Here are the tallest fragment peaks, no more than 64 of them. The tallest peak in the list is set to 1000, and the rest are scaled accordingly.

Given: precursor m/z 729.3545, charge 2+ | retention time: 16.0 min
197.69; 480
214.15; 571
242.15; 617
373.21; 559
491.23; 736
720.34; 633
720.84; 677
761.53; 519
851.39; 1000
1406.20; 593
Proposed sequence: QIEHVYNNSPEK
Estimated probability: 90%
PTMs: none; Calculated mass: 1456.6947 Da
Assigned peaks: 214.15 (a(2)); 242.15 (b(2)); 373.21 (y(3)); 491.23 (b(4)-NH3); 720.34 (prec-H2O^2); 720.84 (prec-NH3^2); 851.39 (y(7))

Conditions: Experimental condition: organism: Plasmodium falciparum. Enzyme used for proteolysis: trypsin. Fragmentation | HCD.